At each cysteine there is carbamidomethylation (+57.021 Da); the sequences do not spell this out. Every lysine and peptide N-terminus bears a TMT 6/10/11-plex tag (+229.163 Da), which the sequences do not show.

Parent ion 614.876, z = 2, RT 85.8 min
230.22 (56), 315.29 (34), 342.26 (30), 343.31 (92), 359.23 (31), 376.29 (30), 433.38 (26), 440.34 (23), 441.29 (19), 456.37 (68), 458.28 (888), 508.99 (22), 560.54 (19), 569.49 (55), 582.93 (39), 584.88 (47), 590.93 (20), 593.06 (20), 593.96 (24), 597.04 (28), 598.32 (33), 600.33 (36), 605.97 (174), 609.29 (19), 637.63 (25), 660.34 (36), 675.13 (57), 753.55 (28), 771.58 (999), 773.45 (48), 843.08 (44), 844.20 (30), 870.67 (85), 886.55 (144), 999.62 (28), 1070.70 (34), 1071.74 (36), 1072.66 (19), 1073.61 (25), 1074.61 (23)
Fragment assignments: 359.23 [y3], 458.28 [y4], 660.34 [y6], 773.45 [y7], 886.55 [y8], 343.31 [b1], 456.37 [b2], 569.49 [b3], 771.58 [b5], 870.67 [b6], 342.26 [y3-17], 440.34 [y4-18], 753.55 [b5-18], 315.29 [a1], 605.97 [prec-18^2]
Ranked matches:
  IIISDVPSR (0.99)
Chemical formula: C52[13C]4H98N13[15N]O16
Monoisotopic mass: 1227.7390 Da
Bonds covered: 5 of 8
Source protein: HMG box transcription factor BBX (BBX, Q8WY36)
Protein positions: 417-425
Precursor neutral mass: 1227.737 Da

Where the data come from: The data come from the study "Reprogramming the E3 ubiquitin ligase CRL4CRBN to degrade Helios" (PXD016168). Sample species: Homo sapiens. Sample conditions: run type: fraction series; strain: Jurkat; material: cells; health: T-cell acute lymphoblastic leukemia cell line; time: 4 hours; tmt channels: vehicle (DMSO) x3, ALV1 1 µM, ALV2 1 µM; fraction: 21. The protein sample was treated with trypsin for digestion. Acquisition details: instrument Orbitrap Fusion Lumos, fragmentation CID. Fragment masses are of low resolution, good to about 0.5 m/z.